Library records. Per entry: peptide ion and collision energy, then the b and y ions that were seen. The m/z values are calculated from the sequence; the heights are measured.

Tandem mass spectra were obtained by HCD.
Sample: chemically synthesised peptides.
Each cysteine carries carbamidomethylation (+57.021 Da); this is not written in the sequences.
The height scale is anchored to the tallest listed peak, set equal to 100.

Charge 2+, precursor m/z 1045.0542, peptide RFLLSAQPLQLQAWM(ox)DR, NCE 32
175.1190 100 y1
290.1459 9 y2
304.1768 3 b2
417.2609 3 b3
530.3449 6 b4
577.8376 4 b10++
617.3770 5 b5
634.3797 5 b11++
688.4141 9 b6
733.9276 7 b13++
816.4727 37 b7
935.4404 4 y7
1026.6095 10 b9
1154.6681 12 b10
1267.7521 7 b11
1273.6357 7 y10
1395.8107 11 b12
1466.8478 9 b13
1559.7634 4 y13
1652.9271 4 b14
1914.9895 6 b16

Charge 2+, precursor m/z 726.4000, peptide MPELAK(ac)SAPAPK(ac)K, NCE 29
147.1128 9 y1
229.1005 11 b2
317.2183 6 y2
358.1431 39 b3
414.2711 100 y3
455.7715 2 y8++
471.2272 18 b4
485.3082 6 y4
491.2900 1 y9++
542.2643 17 b5
547.8320 3 y10++
568.2944 2 b11++
582.3610 70 y5
612.3533 2 y11++
653.3981 27 y6
660.8797 72 y12++
712.3698 21 b6
740.4301 57 y7
799.4019 7 b7
870.4390 14 b8
910.5356 45 y8
967.4918 2 b9
981.5728 55 y9
1038.5288 15 b10
1094.6569 29 y10
1223.6995 18 y11
1305.6871 4 b12
1320.7522 10 y12

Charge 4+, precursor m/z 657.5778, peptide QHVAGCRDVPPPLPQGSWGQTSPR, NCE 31
175.1190 9 y1
266.1248 11 b2
272.1717 12 y2
341.8311 4 b9+++
359.2037 15 y3
365.1932 8 b3
374.1821 15 b10+++
406.5330 4 b11+++
416.2090 4 y7++
460.2514 16 y4
462.7089 3 b8++
512.2431 84 b9++
552.2651 47 y10++
560.7695 52 b10++
588.3100 12 y5
600.7914 100 y11++
609.2958 45 b11++
645.3315 74 y6
657.8222 90 b12++
705.8599 28 y13++
712.3532 3 y19+++
714.3643 31 b13++
723.3533 3 b20+++
754.3862 4 y14++
831.4108 31 y7
855.4307 4 b16++
918.4428 16 y8
924.4105 7 b8
975.4643 65 y9
1023.4789 26 b9
1103.5228 18 y10
1120.5316 5 b10
1200.5756 33 y11
1314.6372 3 b12
1427.7212 4 b13

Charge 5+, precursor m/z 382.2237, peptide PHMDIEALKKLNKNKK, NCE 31
118.0631 1 b2++
147.1128 27 y1
235.1190 100 b2
241.0968 14 b4++
275.2078 9 y2
316.1979 3 y5++
371.9204 4 y9+++
372.7400 4 y6++
389.2507 11 y3
395.5994 8 y10+++
426.2409 1 b11+++
436.7874 14 y7++
438.6136 4 y11+++
481.1864 59 b4
500.8349 24 y8++
514.6506 2 y13+++
517.3456 6 y4
518.2682 1 b9++
557.3770 11 y9++
592.8955 9 y10++
594.2704 8 b5
631.3886 9 y5
657.4168 8 y11++
723.3130 3 b6
744.4727 12 y6
794.3502 2 b7
872.5676 10 y7
1000.6626 2 y8

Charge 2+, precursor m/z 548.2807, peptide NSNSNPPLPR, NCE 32
175.1190 4 y1
202.0822 24 b2
272.1717 19 y2
290.1843 14 y5++
316.1252 7 b3
385.2558 2 y3
403.1572 6 b4
482.3085 17 y4
517.2001 1 b5
579.3613 100 y5
693.4042 17 y6
780.4363 20 y7
894.4792 15 y8
981.5112 2 y9

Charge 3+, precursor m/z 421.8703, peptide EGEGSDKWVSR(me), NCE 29
187.0713 17 b2
189.1346 22 y1
276.1666 93 y2
281.1608 1 y4++
345.2083 16 y5++
375.2350 100 y3
402.7218 14 y6++
446.2378 17 y7++
474.7485 75 y8++
539.2698 14 y9++
561.3143 77 y4
567.7805 18 y10++
689.4093 8 y5
804.4363 5 y6

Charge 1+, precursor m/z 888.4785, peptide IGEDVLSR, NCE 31
175.1190 36 y1
262.1510 6 y2
375.2350 8 y3
415.1823 15 b4
474.3035 100 y4
514.2507 21 b5
589.3304 22 y5